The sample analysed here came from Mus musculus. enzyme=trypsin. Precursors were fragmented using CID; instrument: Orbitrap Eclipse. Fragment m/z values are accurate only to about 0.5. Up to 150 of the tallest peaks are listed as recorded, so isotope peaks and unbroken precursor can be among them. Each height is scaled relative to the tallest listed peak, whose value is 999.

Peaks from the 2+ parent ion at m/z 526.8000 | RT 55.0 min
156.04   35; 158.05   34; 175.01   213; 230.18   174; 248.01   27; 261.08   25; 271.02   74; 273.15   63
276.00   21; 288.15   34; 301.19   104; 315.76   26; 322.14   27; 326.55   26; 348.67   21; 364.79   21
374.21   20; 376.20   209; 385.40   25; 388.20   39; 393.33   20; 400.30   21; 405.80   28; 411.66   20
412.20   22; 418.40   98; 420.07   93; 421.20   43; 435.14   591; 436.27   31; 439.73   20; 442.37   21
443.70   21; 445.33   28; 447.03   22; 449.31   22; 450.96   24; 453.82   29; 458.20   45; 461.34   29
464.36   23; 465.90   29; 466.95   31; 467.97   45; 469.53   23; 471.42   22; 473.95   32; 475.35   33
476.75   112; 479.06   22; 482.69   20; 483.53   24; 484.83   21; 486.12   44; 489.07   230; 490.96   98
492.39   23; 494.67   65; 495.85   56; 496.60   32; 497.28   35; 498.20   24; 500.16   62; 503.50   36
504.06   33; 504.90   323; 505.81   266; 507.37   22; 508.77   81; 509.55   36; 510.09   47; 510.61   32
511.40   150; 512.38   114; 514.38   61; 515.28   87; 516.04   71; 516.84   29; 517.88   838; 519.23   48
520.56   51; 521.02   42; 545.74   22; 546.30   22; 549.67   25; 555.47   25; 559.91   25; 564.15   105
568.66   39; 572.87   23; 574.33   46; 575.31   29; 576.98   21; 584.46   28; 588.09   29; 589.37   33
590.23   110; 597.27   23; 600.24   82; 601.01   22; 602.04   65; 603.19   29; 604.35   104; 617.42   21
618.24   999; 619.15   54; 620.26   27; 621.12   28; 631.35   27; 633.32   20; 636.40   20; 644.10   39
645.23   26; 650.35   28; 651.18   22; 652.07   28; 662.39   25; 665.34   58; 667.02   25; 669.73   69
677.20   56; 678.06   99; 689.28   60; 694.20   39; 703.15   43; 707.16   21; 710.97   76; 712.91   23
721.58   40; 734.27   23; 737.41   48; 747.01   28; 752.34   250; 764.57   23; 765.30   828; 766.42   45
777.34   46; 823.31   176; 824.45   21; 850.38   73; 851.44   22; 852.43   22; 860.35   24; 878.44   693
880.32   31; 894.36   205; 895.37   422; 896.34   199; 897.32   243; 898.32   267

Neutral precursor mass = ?
The expression (m/z − 1.00728) × 2 evaluates to 1051.585 Da.

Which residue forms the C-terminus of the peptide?
R (arginine).

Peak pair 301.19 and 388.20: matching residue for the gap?
With a residue mass of 87.03, serine (S) matches the gap of 87.01.

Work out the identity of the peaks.
175.01 [y1]; 288.15 [y2]; 435.14 [y3]; 564.15 [y4]; 752.34 [y6]; 301.19 [b1]; 388.20 [b2]; 489.07 [b3]; 618.24 [b4]; 765.30 [b5]; 878.44 [b6]; 734.27 [y6-H2O]; 600.24 [b4-H2O]; 860.35 [b6-H2O]; 273.15 [a1]; 590.23 [a4]; 517.88 [p-H2O^2]; 436.27 [y3 isotope]; 619.15 [b4 isotope]; 766.42 [b5 isotope]

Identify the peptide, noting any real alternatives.
#1 (+229.16)-ASTEFLR (prob. 99%)

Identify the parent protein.
Isoform 12 of Potassium voltage-gated channel subfamily KQT member 2 (Kcnq2, Q9Z351-12), residues 759 to 765; the same sequence is also encoded elsewhere (other genes: 3).

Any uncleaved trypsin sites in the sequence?
Missed cleavages: none.

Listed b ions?
b1, b2, b3, b4, b5 and b6.